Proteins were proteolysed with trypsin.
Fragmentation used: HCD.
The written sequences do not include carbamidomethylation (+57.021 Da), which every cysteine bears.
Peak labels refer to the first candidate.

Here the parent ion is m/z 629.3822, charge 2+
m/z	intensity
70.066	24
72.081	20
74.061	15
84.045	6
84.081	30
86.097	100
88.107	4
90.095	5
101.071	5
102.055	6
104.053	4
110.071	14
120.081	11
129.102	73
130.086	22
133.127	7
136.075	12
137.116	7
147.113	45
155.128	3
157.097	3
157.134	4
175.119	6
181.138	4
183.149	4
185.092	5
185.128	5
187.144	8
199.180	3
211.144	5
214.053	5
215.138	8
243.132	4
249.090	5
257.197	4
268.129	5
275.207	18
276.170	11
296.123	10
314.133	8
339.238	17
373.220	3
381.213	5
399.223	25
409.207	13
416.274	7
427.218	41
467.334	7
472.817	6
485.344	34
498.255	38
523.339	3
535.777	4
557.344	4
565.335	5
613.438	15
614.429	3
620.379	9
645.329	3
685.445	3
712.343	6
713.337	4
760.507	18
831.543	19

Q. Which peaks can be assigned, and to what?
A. 147.11 (y1 +K), 275.21 (y2 +K), 485.34 (y4 +PI), 613.44 (y5 +K), 760.51 (y6 +F), 831.54 (y7 +A), 416.27 (y7(2+)), 472.82 (y8(2+) +L), 523.34 (y9(2+) +T), 314.13 (b3 +[Gln->pyro-Glu]-QTT), 427.22 (b4 +L), 498.26 (b5 +A), 645.33 (b6 +F), 129.10 (y1-H2O), 130.09 (y1-NH3), 257.20 (y2-H2O), 467.33 (y4-H2O), 296.12 (b3-H2O), 409.21 (b4-H2O), 84.05 (a1), 185.09 (a2), 399.22 (a4), 620.38 (prec-H2O(2+)), 157.13 (internal LA-CO), 183.15 (internal PI-CO), 185.13 (internal LA), 187.14 (internal TL-CO), 211.14 (internal PI), 215.14 (internal TL), 276.17 (internal FK), 339.24 (internal KPI), 373.22 (internal FKP), 70.07 (immonium P), 74.06 (immonium T), 84.08 (immonium K-NH3), 86.10 (immonium L/I), 101.07 (immonium Q), 120.08 (immonium F)

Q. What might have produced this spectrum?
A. {"[Gln->pyro-Glu]-QTTLAFKPIKK": "99%"}